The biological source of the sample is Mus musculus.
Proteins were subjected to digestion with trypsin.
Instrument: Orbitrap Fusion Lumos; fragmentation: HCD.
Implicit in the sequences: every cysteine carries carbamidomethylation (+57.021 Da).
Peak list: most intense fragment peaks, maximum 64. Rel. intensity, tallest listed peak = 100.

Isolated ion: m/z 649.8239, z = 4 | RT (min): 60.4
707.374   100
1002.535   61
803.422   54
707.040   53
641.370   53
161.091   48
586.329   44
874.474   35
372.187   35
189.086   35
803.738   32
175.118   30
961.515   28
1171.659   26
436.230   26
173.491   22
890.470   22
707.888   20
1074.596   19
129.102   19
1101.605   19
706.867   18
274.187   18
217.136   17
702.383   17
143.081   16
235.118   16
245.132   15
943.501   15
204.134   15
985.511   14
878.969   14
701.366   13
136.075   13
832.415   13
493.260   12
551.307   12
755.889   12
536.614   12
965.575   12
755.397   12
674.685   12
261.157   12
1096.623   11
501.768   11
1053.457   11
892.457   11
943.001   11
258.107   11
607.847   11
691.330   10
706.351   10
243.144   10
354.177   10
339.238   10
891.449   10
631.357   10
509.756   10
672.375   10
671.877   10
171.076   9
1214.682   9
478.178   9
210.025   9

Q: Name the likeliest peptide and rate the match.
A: TSSSDPHQSQQAQLVQATANKVDR
How sure: high

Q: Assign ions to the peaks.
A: 161.091 a(2); 171.076 b(2)-H2O; 175.118 y(1); 189.086 b(2); 235.118 int(PH); 243.144 int(NK); 258.107 b(3)-H2O; 372.187 y(3)-NH3; 478.178 b(5); 493.260 y(9)-NH3(2+); 501.768 y(9)(2+); 551.307 y(10)(2+); 607.847 y(11)(2+); 631.357 y(5); 671.877 y(12)(2+); 672.375 y(12)(2+) M+1; 674.685 y(18)(3+); 702.383 y(6); 707.040 y(19)(3+); 707.374 y(19)(3+) M+1; 803.422 y(7); 832.415 y(23)(3+); 874.474 y(8); 878.969 y(16)(2+); 943.001 y(17)(2+); 943.501 y(17)(2+) M+1; 985.511 y(9)-NH3; 1002.535 y(9); 1101.605 y(10); 1214.682 y(11)

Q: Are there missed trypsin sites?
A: 1 in total, after K21.

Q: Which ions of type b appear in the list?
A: b2 and b5.

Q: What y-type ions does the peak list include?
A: y1, y5, y6, y7, y8, y9, y10, y11, y12, y16, y17, y18, y19 and y23.